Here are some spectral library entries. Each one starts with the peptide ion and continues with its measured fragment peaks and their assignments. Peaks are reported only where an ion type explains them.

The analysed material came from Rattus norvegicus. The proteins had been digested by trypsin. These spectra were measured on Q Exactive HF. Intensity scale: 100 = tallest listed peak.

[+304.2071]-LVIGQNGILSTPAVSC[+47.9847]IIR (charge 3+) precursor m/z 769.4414
143.118 2 int. IG-CO
144.077 2 int. NG-CO
158.092 2 y1-NH3
169.097 2 int. PA
171.113 1 int. IG
172.072 4 int. NG
175.119 40 y1
186.087 5 int. GQ
243.109 1 int. QN
271.177 2 y2-NH3
285.156 2 int. NGI
288.203 82 y2
299.171 2 int. IGQ
300.130 3 int. GQN
305.214 2 intact tag
357.152 3 int. GQNG
390.304 2 a1
398.240 2 int. VIGQ
401.287 19 y3
418.298 13 b1
489.372 2 a2
506.192 2 int. PAVSC[+47.9847]
517.367 35 b2
552.281 3 y4
602.456 2 a3
630.451 42 b3
639.313 5 y5
687.472 19 b4
738.382 3 y6
787.536 3 a5
809.418 3 y7
815.531 21 b5
906.471 39 y8
929.574 13 b6
968.586 1 b7-H2O
969.570 6 b7-NH3
986.595 100 b7
989.508 1 y9-H2O
1007.519 2 y9
1071.684 4 a8
1082.655 5 b8-NH3
1099.679 10 b8
1212.764 3 b9
Estimated probability: 90%

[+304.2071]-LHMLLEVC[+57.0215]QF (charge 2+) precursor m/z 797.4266
110.071 13 immonium H
120.081 33 immonium F
166.086 4 y1
243.134 6 int. LE
260.105 5 int. VC[+57.0215]
276.134 15 y2-H2O
277.119 14 y2-NH3
289.097 15 int. C[+57.0215]Q
294.145 5 y2
305.215 12 intact tag
390.304 6 a1
418.299 26 b1
437.149 10 y3-NH3
454.175 6 y3
527.363 5 a2
555.358 62 b2
658.404 6 a3
686.398 88 b3
771.487 19 a4
799.482 100 b4
884.572 10 a5
912.567 50 b5
1013.615 12 a6
1041.609 93 b6
1112.684 4 a7
1140.678 15 b7
Estimated probability: 99%

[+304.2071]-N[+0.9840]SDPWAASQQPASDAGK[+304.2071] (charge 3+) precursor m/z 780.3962
141.102 7 int. PA-CO
159.076 4 int. AS
159.092 23 immonium W
169.097 7 int. PA
216.098 12 int. SQ
256.129 5 int. PAS
257.124 6 int. QQ
284.140 8 int. PW
305.214 8 intact tag
344.156 5 int. SQQ
355.176 3 int. PWA
371.156 6 int. PASD
420.241 20 b1
451.320 13 y1
507.273 4 b2
508.341 30 y2
579.378 27 y3
604.290 6 b3-H2O
622.300 66 b3
694.406 17 y4
719.353 40 b4
852.474 12 y6
877.437 20 a5
905.432 45 b5
931.516 5 y7-H2O
949.527 100 y7
976.469 53 b6
1047.506 34 b7
1059.576 7 y8-H2O
1060.559 8 y8-NH3
1077.586 4 y8
1116.528 7 b8-H2O
1134.538 11 b8
1244.589 3 b9-H2O
1262.596 7 b9
1390.655 10 b10
Estimated probability: 99%